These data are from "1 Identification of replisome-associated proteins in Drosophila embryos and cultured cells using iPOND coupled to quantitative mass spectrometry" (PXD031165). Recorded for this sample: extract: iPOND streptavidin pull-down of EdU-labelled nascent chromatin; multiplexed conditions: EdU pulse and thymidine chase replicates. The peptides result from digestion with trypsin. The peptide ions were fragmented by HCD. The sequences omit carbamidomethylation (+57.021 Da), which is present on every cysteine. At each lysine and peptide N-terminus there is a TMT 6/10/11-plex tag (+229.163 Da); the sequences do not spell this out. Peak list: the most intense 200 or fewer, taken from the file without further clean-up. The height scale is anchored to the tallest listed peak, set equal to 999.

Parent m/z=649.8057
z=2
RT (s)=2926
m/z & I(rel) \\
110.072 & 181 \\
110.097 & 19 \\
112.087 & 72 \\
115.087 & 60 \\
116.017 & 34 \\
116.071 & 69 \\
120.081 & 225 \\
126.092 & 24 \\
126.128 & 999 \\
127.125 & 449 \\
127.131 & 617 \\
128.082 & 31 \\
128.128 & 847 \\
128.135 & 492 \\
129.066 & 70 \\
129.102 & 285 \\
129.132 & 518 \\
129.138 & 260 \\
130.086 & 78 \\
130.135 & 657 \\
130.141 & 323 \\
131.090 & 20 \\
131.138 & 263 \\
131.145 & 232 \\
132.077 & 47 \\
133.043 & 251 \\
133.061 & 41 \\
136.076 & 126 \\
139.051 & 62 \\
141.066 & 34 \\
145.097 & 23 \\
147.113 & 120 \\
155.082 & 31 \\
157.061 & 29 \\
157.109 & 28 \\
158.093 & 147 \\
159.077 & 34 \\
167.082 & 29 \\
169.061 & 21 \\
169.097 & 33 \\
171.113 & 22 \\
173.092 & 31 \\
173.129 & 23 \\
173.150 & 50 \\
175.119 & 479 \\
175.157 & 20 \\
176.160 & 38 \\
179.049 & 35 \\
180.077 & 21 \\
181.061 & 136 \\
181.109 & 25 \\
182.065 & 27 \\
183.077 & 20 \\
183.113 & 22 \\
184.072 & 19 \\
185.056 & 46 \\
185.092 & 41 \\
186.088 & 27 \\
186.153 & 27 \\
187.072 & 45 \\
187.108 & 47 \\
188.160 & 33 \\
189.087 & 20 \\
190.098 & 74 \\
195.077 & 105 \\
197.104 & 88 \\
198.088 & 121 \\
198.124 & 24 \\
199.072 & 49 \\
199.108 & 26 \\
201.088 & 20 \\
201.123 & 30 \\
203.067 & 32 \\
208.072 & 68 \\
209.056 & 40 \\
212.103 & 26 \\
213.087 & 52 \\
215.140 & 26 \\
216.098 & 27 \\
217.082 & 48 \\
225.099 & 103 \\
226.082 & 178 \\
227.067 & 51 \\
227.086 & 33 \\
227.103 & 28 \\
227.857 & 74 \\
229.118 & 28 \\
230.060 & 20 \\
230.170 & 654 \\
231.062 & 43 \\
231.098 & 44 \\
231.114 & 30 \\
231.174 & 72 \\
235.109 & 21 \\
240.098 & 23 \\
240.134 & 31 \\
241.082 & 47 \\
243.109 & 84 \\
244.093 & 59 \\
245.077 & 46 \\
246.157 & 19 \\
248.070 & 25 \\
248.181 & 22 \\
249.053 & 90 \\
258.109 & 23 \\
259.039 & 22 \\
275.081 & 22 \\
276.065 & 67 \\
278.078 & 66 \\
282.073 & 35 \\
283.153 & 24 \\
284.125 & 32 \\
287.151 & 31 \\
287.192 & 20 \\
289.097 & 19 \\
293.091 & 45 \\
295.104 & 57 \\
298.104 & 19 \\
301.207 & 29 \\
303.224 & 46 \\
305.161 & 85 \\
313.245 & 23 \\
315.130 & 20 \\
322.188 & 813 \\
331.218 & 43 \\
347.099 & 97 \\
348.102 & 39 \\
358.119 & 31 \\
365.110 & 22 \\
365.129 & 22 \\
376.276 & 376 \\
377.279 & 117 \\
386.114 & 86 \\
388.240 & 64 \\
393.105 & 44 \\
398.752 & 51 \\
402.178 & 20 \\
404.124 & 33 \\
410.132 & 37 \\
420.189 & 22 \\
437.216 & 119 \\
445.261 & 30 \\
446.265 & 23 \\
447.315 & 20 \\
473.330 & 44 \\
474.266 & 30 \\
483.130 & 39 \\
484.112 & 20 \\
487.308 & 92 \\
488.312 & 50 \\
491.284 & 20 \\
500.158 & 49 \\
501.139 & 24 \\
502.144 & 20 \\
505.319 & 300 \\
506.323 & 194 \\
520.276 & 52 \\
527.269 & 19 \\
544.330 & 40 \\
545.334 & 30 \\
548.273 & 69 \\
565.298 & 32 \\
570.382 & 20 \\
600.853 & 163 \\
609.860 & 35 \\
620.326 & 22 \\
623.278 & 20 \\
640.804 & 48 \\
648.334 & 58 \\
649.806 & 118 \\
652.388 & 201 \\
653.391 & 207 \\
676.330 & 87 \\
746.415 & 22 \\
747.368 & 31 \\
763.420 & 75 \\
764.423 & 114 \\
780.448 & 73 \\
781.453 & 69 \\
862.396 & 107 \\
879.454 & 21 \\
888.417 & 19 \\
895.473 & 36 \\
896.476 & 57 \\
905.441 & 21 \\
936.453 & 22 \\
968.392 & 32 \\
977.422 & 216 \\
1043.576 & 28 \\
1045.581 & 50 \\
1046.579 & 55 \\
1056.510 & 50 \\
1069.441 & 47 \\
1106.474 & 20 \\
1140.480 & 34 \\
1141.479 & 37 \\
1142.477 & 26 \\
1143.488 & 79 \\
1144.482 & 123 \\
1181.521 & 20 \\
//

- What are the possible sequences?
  {"TGCQADDFR": "very strong"}

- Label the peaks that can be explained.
  112.087: immonium R-NH3; 120.081: immonium F; 126.128: reporter ion; 127.125: reporter ion; 127.131: reporter ion; 128.128: reporter ion; 128.135: reporter ion; 129.132: reporter ion; 129.138: reporter ion; 130.135: reporter ion; 130.141: reporter ion; 131.138: reporter ion; 131.145: reporter ion; 133.043: immonium C(cam); 157.109: y(1)-H2O; 158.093: y(1)-NH3; 175.119: y(1); 230.170: cleaved tag; 303.224: a(1); 305.161: y(2)-NH3; 315.130: internal QAD; 322.188: y(2); 331.218: b(1); 388.240: b(2); 420.189: y(3)-NH3; 437.216: y(3); 520.276: a(3); 548.273: b(3); 623.278: y(5); 640.804: prec-H2O²⁺; 648.334: a(4); 649.806: prec²⁺; 676.330: b(4); 747.368: b(5); 862.396: b(6); 968.392: y(8); 977.422: b(7); 1106.474: b(8)-H2O

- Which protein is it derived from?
  DNA repair protein XRCC1 (XRCC1, Q9UB07), residues 75 to 83.

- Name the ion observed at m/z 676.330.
  What appears at m/z 676.330 is b(4), namely the first 4 residues (TGCQ), charge 1+.

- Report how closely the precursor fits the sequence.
  The calculated m/z comes out at 649.8035, for an error of +3.4 ppm.